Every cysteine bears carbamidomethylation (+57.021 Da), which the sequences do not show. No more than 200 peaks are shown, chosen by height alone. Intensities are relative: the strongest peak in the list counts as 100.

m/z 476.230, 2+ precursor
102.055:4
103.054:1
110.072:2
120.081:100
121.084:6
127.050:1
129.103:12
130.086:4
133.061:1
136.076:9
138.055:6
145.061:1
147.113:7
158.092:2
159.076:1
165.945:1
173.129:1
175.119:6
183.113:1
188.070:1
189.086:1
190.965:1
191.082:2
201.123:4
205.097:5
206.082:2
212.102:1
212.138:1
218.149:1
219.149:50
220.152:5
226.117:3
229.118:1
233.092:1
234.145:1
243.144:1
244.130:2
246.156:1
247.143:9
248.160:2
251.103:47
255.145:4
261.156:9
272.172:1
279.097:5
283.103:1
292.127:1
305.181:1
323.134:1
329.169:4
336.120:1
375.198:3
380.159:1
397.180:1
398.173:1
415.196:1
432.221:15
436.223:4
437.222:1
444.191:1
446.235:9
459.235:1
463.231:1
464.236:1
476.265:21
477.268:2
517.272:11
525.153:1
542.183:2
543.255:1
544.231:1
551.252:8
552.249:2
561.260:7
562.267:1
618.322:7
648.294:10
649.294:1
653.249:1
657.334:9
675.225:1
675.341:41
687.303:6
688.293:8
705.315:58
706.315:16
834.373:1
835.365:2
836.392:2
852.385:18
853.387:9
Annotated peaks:
  102.055 immonium E
  120.081 immonium F
  121.084 immonium F isotope
  127.050 int GS-H2O
  129.103 y1-H2O
  130.086 y1-NH3
  145.061 int GS
  147.113 y1
  205.097 int FG
  219.149 a2
  220.152 a2 isotope
  243.144 y2-H2O
  244.130 y2-NH3
  247.143 b2
  261.156 y2
  292.127 int FGS
  375.198 y3
  415.196 y4-NH3
  432.221 y4
  543.255 y5-H2O
  544.231 y5-NH3
  561.260 y5
  562.267 y5 isotope
  648.294 y6
  649.294 y6 isotope
  687.303 y7-H2O
  688.293 y7-NH3
  705.315 y7
  706.315 y7 isotope
  834.373 y8-H2O
  835.365 y8-NH3
  852.385 y8
  853.387 y8 isotope
Interpretation: VFGSEGNNK - 0.99
Modified residues: none
Matched intensity: 60%
Cleavages seen: 8 of 8
Measured neutral mass: 950.445 Da
Termini: one end was not made by the enzyme
Order not shown by the fragments: none

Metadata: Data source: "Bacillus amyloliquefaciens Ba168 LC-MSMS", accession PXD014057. The sample was taken from Bacillus amyloliquefaciens. Conditions of this sample: strain: Ba168 (CGMCC 6462); material: culture supernatant proteins; medium: inorganic nitrogen medium (glucose, ammonium sulfate); time: 72 h; extract: ammonium sulfate precipitate, tryptic digest. Proteins were digested with trypsin. Tandem mass spectra were obtained on Q Exactive.